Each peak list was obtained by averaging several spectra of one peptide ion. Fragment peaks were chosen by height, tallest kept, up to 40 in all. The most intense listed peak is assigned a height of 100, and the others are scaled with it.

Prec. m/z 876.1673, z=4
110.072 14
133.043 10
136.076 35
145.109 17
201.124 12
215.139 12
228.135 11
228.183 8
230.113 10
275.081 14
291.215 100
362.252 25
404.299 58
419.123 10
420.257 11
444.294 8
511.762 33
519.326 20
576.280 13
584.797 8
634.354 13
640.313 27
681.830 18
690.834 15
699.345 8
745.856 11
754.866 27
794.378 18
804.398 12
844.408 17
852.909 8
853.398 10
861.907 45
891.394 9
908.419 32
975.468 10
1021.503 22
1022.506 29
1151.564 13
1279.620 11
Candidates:
- (+144.10)-K(+144.10)DNNFDEQTQVDINC(+57.02)EEILNC(+57.02)DDLK(+144.10) (confidence 99%)
Mods: an iTRAQ 4-plex tag on the N-terminus, an iTRAQ 4-plex tag on K1, carbamidomethylation on C15, carbamidomethylation on C21 and an iTRAQ 4-plex tag on K25
Elemental formula: C137[13C]9H233N38[15N]3O54S2
Monoisotopic mass: 3500.6401 Da
Ion assignments: [(291.22, "y1"), (404.30, "y2"), (861.91, "b12(2+)"), (511.76, "b6(2+)"), (908.42, "y6"), (1022.51, "b6"), (754.87, "b10(2+)"), (640.31, "b8(2+)"), (1021.50, "y7"), (519.33, "y3"), (681.83, "b9-H2O(2+)"), (794.38, "y5"), (145.11, "tag ion"), (690.83, "b9(2+)"), (275.08, "int NC(+57.02)"), (634.35, "y4"), (1151.56, "b7"), (576.28, "b7(2+)"), (804.40, "b11(2+)"), (745.86, "b10-H2O(2+)"), (228.14, "int QV"), (1279.62, "b8"), (853.40, "b12-NH3(2+)"), (975.47, "b14(2+)"), (230.11, "int QT"), (419.12, "int C(+57.02)EE"), (133.04, "imm. C(cam)"), (891.39, "y6-NH3"), (852.91, "b12-H2O(2+)")]

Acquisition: Sample origin: Plasmodium falciparum. The fragments were produced by HCD.